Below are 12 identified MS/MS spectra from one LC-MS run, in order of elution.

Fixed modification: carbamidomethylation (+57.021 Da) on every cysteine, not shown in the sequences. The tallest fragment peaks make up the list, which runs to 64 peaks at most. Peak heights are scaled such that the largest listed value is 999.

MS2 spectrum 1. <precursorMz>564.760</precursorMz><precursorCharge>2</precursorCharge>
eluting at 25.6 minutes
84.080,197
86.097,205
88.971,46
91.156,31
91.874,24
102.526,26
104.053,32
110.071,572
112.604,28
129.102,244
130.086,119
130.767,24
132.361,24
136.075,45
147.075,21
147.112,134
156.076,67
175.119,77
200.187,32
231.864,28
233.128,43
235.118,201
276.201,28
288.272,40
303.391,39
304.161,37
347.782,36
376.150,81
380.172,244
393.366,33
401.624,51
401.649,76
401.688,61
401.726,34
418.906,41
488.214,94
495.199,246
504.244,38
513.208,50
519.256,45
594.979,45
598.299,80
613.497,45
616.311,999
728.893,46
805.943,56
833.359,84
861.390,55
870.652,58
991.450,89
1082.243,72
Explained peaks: 84.08 imm. K-NH3; 104.05 imm. M; 110.07 imm. H; 129.10 y1-H2O; 130.09 y1-NH3; 136.08 imm. Y; 147.11 y1; 235.12 b2; 376.15 PYD internal; 380.17 b3-H2O; 495.20 b4-H2O; 513.21 b4; 519.26 y5; 598.30 y6-H2O; 616.31 y6; 833.36 b8-H2O; 991.45 y9
Peptide call: HPYDPPSGMK, 99%

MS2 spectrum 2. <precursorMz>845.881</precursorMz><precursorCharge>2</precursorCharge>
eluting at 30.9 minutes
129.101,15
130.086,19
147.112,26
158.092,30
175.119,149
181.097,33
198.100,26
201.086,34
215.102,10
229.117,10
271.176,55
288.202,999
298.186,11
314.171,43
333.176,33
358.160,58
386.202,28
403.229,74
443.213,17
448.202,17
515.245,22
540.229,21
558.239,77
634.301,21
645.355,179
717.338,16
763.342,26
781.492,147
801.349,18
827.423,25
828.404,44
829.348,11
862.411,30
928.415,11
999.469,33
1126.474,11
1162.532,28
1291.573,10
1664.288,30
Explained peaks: 129.10 y1-H2O; 130.09 y1-NH3; 147.11 y1; 215.10 b2; 333.18 y3; 448.20 y4; 634.30 y6; 763.34 y7; 801.35 a7; 829.35 b7; 862.41 y8; 928.42 b8; 999.47 y9; 1126.47 b10-H2O; 1162.53 y10; 1291.57 y11
Peptide call: VDGQEYHVESVDGEK, 90%

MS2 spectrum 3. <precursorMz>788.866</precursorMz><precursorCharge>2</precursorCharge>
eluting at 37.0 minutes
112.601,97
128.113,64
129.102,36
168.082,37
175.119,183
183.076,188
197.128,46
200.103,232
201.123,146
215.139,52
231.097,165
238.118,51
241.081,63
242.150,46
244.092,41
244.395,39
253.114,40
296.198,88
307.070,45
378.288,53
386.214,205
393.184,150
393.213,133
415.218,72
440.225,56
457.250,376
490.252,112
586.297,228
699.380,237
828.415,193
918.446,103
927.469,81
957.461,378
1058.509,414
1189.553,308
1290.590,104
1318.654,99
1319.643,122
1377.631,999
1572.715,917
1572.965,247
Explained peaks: 175.12 y1; 183.08 b2-NH3; 200.10 b2; 231.10 TE internal; 386.21 y3; 440.23 y4-NH3; 457.25 y4; 586.30 y5; 699.38 y6; 828.42 y7; 957.46 y8; 1058.51 y9; 1189.55 y10; 1290.59 y11; 1377.63 y12
Peptide call: AQSTMTEEIEAPNR, 99%

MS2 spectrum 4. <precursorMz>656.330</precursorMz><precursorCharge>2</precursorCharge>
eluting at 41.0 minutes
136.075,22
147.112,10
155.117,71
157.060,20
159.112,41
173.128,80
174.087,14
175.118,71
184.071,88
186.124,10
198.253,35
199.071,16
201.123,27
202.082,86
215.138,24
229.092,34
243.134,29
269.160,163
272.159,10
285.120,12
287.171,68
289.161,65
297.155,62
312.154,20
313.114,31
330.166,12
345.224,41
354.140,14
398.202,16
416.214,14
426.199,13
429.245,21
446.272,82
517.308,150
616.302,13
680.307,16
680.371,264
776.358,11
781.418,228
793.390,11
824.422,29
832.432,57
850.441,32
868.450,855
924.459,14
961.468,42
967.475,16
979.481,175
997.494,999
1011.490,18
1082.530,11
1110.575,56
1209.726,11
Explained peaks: 136.08 imm. Y; 173.13 SI-CO internal; 174.09 a3; 175.12 y1; 184.07 b3-H2O; 201.12 SI internal; 202.08 b3; 215.14 IE-CO internal; 243.13 IE internal; 272.16 TGL internal; 297.16 b4-H2O; 312.15 SIE-H2O internal; 330.17 SIE internal; 345.22 y3; 426.20 b5-H2O; 429.25 y4-NH3; 446.27 y4; 517.31 y5; 680.37 y6; 781.42 y7; 850.44 y8-H2O; 868.45 y8; 979.48 y9-H2O; 997.49 y9; 1110.58 y10
Peptide call: GGSIESTYATGLR, 99%

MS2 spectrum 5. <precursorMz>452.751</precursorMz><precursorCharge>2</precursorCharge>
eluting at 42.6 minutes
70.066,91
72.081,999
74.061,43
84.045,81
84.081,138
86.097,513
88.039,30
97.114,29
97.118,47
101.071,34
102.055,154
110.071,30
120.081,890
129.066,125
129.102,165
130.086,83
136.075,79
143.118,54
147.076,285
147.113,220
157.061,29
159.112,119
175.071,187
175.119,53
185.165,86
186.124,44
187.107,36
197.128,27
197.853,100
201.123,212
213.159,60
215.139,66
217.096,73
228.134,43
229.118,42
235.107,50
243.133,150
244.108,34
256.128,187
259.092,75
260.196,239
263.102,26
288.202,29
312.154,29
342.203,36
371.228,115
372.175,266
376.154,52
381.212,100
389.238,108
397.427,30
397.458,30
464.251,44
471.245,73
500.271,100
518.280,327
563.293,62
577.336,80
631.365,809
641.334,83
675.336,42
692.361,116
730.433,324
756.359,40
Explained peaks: 72.08 imm. V; 84.05 imm. E-H2O; 84.08 imm. K-NH3; 86.10 imm. L/I; 102.06 imm. E; 129.10 y1-H2O; 130.09 y1-NH3; 147.08 a2; 147.11 y1; 157.06 b2-H2O; 159.11 SV-CO internal; 175.07 b2; 185.17 VL-CO internal; 187.11 SV internal; 213.16 VL internal; 215.14 LE-CO internal; 243.13 LE internal; 256.13 b3-H2O; 259.09 EE internal; 260.20 y2; 342.20 VLE internal; 371.23 y3-H2O; 372.18 LEE internal; 389.24 y3; 471.25 VLEE internal; 500.27 y4-H2O; 518.28 y4; 631.37 y5; 730.43 y6
Peptide call: SSVLEELK, 99%

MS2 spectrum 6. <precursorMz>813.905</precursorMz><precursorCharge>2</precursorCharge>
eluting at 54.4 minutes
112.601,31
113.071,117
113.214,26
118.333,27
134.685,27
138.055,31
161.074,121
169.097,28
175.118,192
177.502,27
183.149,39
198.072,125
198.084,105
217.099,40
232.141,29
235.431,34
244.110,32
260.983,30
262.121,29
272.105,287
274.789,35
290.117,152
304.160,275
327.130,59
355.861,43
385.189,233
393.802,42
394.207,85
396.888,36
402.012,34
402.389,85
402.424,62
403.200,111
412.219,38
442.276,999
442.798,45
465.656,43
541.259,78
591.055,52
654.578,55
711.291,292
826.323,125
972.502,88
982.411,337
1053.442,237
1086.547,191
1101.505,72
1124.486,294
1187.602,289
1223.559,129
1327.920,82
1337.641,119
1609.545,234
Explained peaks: 175.12 y1; 198.08 a2; 232.14 y2; 327.13 b3; 442.28 y4; 541.26 b5; 972.50 y9; 1086.55 y10; 1187.60 y11
Peptide call: [Gln->pyro-Glu]-QNTITNDNTSIPIGR, 99%

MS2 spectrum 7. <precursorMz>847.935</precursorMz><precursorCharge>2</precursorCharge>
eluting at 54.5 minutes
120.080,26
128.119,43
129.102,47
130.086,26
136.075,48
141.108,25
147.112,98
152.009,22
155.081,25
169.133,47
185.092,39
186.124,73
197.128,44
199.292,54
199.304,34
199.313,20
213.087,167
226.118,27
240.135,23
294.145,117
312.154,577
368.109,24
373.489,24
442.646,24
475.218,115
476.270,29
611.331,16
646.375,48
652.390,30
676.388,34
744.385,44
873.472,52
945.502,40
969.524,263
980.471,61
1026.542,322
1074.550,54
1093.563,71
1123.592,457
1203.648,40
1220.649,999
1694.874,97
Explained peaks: 129.10 y1-H2O; 130.09 y1-NH3; 136.08 imm. Y; 147.11 y1; 155.08 PG internal; 169.13 PV-CO internal; 185.09 a2; 197.13 PV internal; 213.09 b2; 294.15 b3-H2O; 312.15 b3; 475.22 b4; 476.27 y4; 646.38 y6; 969.52 y9; 1026.54 y10; 1123.59 y11; 1220.65 y12
Peptide call: DPVYPPGPPEGLTVEK, 99%

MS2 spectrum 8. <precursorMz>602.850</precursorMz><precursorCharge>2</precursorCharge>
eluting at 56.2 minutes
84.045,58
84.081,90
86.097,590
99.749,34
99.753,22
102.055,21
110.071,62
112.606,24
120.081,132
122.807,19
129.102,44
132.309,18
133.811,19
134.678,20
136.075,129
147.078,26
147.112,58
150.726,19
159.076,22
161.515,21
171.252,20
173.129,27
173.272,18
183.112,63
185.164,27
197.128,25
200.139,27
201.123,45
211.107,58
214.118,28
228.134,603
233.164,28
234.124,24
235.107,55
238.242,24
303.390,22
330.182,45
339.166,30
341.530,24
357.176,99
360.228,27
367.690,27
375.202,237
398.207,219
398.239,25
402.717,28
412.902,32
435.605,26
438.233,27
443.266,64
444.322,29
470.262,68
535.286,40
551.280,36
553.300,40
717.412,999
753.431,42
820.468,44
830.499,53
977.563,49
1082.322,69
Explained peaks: 84.08 imm. K-NH3; 86.10 imm. L/I; 120.08 imm. F; 129.10 y1-H2O; 147.11 y1; 200.14 a2; 211.11 b2-NH3; 228.13 b2; 357.18 PSTA internal; 375.20 b3; 470.26 PSTAL internal; 717.41 y7; 830.50 y8; 977.56 y9
Peptide call: LNFIPSTALTK, 90%

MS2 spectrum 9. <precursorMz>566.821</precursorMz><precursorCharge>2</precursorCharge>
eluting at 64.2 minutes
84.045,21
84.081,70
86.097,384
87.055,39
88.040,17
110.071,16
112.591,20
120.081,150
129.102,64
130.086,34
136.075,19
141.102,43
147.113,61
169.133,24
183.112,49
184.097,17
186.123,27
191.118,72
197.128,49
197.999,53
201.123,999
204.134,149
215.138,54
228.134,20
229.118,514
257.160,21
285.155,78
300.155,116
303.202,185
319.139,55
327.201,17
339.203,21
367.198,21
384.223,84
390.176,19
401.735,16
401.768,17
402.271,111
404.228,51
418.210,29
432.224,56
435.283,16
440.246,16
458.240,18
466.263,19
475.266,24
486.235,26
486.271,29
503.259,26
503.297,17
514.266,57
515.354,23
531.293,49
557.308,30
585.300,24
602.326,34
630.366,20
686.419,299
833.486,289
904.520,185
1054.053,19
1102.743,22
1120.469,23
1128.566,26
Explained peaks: 84.08 imm. K-NH3; 86.10 imm. L/I; 87.06 imm. N; 88.04 a1; 120.08 imm. F; 129.10 y1-H2O; 130.09 y1-NH3; 147.11 y1; 186.12 y2-H2O; 201.12 a2; 204.13 y2; 228.13 NI internal; 229.12 b2; 285.16 GNI internal; 300.16 b3; 303.20 y3; 319.14 FGN internal; 327.20 NIV internal; 384.22 GNIV internal; 390.18 AFGN internal; 402.27 y4; 432.22 FGNI internal; 486.24 b5-H2O; 515.35 y5; 686.42 y7; 833.49 y8; 904.52 y9
Peptide call: DLAFGNIVVGK, 99%

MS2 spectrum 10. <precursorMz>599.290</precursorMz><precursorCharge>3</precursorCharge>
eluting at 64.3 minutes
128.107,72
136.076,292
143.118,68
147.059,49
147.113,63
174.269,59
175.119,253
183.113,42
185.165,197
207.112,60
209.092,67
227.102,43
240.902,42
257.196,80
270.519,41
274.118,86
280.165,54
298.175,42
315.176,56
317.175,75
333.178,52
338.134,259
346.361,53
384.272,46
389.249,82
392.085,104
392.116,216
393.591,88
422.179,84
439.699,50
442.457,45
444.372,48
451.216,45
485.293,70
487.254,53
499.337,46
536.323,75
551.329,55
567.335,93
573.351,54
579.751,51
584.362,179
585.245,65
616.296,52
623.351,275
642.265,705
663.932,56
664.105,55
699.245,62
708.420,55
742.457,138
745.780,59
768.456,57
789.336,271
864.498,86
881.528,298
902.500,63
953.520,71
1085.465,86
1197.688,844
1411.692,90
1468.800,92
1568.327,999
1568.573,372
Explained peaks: 175.12 y1; 209.09 b2-H2O; 227.10 b2; 338.13 b3-H2O; 389.25 y3; 451.22 b4-H2O; 536.32 y4; 616.30 b5; 623.35 y5
Peptide call: EPELFAQDDQSFLTR, 90%

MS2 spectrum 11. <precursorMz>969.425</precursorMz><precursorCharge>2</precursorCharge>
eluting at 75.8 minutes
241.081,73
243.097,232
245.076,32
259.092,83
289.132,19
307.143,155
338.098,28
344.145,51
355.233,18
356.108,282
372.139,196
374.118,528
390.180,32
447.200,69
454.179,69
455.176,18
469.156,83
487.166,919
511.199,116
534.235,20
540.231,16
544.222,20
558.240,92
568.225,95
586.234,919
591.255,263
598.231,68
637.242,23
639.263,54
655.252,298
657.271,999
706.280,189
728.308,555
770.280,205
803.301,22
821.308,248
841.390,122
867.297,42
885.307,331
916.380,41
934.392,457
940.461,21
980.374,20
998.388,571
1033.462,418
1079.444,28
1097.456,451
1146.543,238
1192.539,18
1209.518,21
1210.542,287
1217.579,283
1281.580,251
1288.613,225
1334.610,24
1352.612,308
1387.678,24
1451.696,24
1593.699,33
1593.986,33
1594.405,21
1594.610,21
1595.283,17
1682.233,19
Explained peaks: 289.13 y2-H2O; 307.14 y2; 390.18 y3-CH4SO; 447.20 y4-CH4SO; 454.18 y3; 511.20 y4; 534.24 y5-CH4SO; 544.22 b5; 591.26 y6-CH4SO; 598.23 y5; 637.24 y6-H2O; 655.25 y6; 867.30 y8-NH3
Peptide call: ADEEVQALVVDNGSGM[Oxidation]CK, 85%

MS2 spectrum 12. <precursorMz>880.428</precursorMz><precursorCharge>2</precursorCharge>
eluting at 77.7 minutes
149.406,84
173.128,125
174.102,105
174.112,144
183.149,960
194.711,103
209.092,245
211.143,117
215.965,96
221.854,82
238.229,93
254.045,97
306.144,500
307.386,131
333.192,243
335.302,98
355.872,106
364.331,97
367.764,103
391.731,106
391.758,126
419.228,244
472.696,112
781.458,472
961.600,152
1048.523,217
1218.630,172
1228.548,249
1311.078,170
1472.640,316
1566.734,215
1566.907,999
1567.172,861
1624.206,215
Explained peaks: 209.09 b2; 306.14 b3; 333.19 y2; 419.23 b4; 1228.55 y10
Peptide call: [Gln->pyro-Glu]-QPPLLENSSDYTVWK, 90%

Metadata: The sample analysed here came from Schistosoma mansoni. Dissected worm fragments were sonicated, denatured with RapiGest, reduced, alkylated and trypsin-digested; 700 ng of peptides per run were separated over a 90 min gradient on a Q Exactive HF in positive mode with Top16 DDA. Recorded for this sample: material: esophageal fragment of adult worm; time: adult, 45 days after mouse infection. Peptides were produced with trypsin as the protease. Measurements were performed with Q Exactive HF as the instrument.